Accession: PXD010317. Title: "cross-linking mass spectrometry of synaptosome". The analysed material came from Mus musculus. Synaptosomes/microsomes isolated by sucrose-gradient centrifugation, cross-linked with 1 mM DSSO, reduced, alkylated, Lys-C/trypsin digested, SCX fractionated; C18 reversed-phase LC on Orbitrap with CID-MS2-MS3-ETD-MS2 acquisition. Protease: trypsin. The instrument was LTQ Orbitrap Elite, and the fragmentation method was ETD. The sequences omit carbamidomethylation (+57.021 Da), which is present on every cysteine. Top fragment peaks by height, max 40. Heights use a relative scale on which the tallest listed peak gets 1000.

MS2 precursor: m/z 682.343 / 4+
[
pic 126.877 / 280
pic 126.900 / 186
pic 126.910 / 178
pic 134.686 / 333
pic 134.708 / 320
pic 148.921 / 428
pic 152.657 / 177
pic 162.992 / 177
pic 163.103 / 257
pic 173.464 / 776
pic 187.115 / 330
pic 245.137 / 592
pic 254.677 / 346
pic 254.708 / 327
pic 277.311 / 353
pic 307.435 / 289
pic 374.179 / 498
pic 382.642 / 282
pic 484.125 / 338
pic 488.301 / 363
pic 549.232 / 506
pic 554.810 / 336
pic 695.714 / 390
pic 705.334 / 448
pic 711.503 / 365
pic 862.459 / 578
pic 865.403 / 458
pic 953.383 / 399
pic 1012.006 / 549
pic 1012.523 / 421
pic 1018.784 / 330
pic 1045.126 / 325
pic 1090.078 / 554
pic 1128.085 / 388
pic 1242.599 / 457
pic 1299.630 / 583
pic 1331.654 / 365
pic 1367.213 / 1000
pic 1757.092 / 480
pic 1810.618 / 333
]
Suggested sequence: ECLERSPDTGLDLPQLLYHVENK
How sure: about even
Ion assignments: 245.137 z2+, 374.179 z3+, 862.459 z15++, 1012.006 z18++, 1090.078 z19++, 549.232 c4+, 705.334 c5+